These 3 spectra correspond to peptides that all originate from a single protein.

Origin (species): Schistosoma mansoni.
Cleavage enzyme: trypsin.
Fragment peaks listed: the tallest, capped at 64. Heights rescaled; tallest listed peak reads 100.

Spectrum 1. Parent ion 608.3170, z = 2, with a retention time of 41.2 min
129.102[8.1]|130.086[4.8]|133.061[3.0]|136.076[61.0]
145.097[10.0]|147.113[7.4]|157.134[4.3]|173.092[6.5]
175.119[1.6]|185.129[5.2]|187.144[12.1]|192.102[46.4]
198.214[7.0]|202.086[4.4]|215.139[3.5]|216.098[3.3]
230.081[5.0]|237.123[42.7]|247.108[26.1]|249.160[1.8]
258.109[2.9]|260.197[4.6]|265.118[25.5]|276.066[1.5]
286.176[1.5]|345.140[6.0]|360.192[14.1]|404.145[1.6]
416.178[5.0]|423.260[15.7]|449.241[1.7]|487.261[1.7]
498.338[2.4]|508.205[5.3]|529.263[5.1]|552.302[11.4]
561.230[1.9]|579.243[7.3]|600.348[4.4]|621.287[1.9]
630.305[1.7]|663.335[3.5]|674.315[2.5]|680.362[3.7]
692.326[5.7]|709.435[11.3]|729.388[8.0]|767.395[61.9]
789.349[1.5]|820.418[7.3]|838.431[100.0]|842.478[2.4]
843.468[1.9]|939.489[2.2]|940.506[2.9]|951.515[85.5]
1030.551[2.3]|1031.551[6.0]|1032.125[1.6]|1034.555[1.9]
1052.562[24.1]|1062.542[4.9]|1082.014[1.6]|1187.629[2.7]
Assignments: 147.11 [y1]; 260.20 [y2]; 423.26 [y3]; 552.30 [y4]; 680.36 [y5]; 767.40 [y6]; 838.43 [y7]; 951.52 [y8]; 1052.56 [y9]; 265.12 [b2]; 449.24 [b4]; 129.10 [y1-H2O]; 130.09 [y1-NH3]; 663.34 [y5-NH3]; 820.42 [y7-H2O]; 1034.56 [y9-H2O]; 247.11 [b2-H2O]; 360.19 [b3-H2O]; 237.12 [a2]; 157.13 [int IA-CO]; 185.13 [int IA]; 187.14 [int TI-CO]; 215.14 [int TI]; 216.10 [int SQ]; 258.11 [int QE]; 286.18 [int TIA]; 345.14 [int SQE]; 416.18 [int ASQE]; 508.21 [int SQEY]; 136.08 [Y immonium]
Putative peptide: YTIASQEYLK
Assignment confidence: 99%

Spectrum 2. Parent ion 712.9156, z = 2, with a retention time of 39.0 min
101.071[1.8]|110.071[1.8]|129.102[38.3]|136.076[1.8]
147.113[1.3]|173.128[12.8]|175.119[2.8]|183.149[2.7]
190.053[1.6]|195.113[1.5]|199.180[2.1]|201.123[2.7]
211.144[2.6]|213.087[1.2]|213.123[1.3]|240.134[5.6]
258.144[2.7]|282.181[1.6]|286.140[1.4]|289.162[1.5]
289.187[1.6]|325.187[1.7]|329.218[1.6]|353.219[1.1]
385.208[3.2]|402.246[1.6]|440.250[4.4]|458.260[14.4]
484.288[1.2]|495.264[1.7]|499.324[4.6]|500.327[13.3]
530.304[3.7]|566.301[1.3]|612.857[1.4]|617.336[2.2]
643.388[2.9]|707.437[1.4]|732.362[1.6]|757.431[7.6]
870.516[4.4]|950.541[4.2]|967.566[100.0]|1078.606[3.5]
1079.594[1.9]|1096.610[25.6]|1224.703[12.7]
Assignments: 175.12 [y1]; 289.16 [y2]; 402.25 [y3]; 530.30 [y4]; 643.39 [y5]; 757.43 [y6]; 870.52 [y7]; 967.57 [y8]; 484.29 [y8++]; 1096.61 [y9]; 1224.70 [y10]; 612.86 [y10++]; 201.12 [b2]; 329.22 [b3]; 458.26 [b4]; 950.54 [y8-NH3]; 1078.61 [y9-H2O]; 1079.59 [y9-NH3]; 440.25 [b4-H2O]; 173.13 [a2]; 183.15 [int PL-CO]; 211.14 [int PL]; 240.13 [int KE-H2O]; 258.14 [int KE]; 325.19 [int PLN]; 101.07 [Q immonium]
Putative peptide: TVKEPLNIQLNR
Assignment confidence: 99%

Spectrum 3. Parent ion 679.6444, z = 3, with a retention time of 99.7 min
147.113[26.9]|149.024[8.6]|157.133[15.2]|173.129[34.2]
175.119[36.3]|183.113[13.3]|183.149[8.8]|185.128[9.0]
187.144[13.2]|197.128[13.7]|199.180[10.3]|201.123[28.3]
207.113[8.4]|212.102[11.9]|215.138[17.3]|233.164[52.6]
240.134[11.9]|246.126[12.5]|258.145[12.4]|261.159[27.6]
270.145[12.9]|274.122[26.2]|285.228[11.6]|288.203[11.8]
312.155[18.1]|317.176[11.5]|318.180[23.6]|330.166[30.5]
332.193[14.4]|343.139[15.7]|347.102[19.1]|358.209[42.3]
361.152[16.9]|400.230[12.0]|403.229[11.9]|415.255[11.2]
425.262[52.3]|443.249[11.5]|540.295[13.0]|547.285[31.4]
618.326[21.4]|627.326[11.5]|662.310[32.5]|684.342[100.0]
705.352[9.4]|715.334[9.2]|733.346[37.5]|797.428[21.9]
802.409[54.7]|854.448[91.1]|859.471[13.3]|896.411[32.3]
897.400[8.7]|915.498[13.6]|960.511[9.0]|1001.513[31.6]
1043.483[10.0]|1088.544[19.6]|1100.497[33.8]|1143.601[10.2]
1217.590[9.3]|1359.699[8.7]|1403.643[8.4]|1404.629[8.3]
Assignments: 175.12 [y1]; 288.20 [y2]; 425.26 [y3]; 540.30 [y4]; 627.33 [y5]; 684.34 [y6]; 797.43 [y7]; 854.45 [y8]; 1001.51 [y9]; 1088.54 [y10]; 1217.59 [y11]; 1403.64 [y13]; 274.12 [b2]; 361.15 [b3]; 343.14 [b3-H2O]; 246.13 [a2]; 240.13 [int IGS-H2O]; 258.15 [int IGS]; 318.18 [int FGI]; 347.10 [int C[+57.0215]GE]
Putative peptide: LC[+57.0215]SLC[+57.0215]GEESFGIGSDHIR
Assignment confidence: 99%

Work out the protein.
phosphoglucomutase (alpha-D-glucose-1,6-bisphosphate-dependent) (A0A5K4FE41).

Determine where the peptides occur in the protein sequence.
TVKEPLNIQLNR (359-370), LCSLCGEESFGIGSDHIR (574-591), YTIASQEYLK (738-747).

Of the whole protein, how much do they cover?
5% (40 of 772 residues).